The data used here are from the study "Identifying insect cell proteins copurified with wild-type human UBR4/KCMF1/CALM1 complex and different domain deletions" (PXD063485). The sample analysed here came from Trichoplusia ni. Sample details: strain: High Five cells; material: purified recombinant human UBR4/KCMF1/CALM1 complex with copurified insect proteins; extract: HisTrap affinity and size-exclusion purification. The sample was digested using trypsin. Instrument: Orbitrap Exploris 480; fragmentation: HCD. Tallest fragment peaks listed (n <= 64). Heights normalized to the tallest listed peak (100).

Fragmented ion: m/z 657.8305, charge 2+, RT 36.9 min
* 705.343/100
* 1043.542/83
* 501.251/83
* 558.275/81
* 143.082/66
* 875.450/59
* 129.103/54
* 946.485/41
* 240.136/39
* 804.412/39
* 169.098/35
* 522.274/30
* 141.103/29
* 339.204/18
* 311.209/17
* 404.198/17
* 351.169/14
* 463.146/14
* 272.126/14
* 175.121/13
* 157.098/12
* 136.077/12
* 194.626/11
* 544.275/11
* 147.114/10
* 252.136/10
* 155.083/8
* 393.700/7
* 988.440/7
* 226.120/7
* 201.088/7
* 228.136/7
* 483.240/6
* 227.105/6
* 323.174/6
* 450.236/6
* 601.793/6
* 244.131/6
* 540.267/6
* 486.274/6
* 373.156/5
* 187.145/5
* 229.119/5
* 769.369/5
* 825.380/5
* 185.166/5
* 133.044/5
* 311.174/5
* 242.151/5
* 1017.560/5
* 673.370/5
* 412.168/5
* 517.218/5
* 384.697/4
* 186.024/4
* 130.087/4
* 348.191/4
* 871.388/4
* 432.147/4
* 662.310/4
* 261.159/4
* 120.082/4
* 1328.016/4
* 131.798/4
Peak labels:
ion	m/z
y1+ +K	147.114
y3+ +PC[Carbamidomethyl]	404.198
y4+ +P	501.251
y5+ +G	558.275
y6+ +F	705.343
y7+ +V	804.412
y8+ +A	875.450
y9+ +A	946.485
y10+ +P	1043.542
y10++	522.274
b2+ +AA	143.082
b3+ +E	272.126
y1-H2O+	129.103
y1-NH3+	130.087
y4-H2O+	483.240
b4-H2O+	351.169
a3+	244.131
int(PA-CO)	141.103
int(GP)	155.083
int(PA)	169.098
int(AE)	201.088
int(EP)	227.105
int(PAA)	240.136
int(AAV)	242.151
int(GPP)	252.136
int(PAAV)	339.204
int(GPPC[Carbamidomethyl])	412.168
int(PAAVF)	486.274
Imm-F	120.082
Imm-C(cam)	133.044
Candidate peptides:
1) AAEPAAVFGPPC[Carbamidomethyl]K (99%)
Share of listed intensity explained: 79%; Measured neutral mass: 1313.646 Da; Order not shown by the fragments: P11-C12